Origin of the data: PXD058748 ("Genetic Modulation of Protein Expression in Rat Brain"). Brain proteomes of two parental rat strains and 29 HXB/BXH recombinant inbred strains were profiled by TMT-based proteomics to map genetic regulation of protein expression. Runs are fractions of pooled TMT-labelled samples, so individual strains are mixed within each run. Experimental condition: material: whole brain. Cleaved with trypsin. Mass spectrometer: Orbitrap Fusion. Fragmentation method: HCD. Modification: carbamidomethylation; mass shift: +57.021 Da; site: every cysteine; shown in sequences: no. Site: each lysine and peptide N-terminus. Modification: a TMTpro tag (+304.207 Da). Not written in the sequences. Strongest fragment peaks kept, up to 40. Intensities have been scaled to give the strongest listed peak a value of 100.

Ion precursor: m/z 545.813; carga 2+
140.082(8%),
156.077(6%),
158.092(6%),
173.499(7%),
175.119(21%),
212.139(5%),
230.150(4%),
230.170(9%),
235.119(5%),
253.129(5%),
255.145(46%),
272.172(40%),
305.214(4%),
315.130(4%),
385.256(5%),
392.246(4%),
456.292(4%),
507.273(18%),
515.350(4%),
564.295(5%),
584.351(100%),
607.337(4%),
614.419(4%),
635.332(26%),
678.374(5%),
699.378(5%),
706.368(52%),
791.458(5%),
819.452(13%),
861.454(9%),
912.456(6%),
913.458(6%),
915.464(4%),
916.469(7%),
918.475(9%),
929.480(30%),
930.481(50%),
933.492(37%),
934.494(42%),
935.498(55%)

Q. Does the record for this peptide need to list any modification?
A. No modification to report.

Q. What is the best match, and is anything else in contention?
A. SDGAAIPR 0.99

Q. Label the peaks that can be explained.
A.
| m/z | ion |
|---|---|
| 175.119 | y1 |
| 272.172 | y2 |
| 385.256 | y3 |
| 456.292 | y4 |
| 584.351 | y6 |
| 699.378 | y7 |
| 392.246 | b1 |
| 507.273 | b2 |
| 564.295 | b3 |
| 635.332 | b4 |
| 706.368 | b5 |
| 819.452 | b6 |
| 158.092 | y1-NH3 |
| 255.145 | y2-NH3 |
| 607.337 | a4 |
| 678.374 | a5 |
| 791.458 | a6 |
| 315.130 | int(DGAA) |
| 305.214 | whole tag |

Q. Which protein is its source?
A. SLIT-ROBO Rho GTPase activating protein 3 (Srgap3, A0A8I6GHT9), residues 863 to 870.

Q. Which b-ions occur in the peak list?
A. b1, b2, b3, b4, b5 and b6.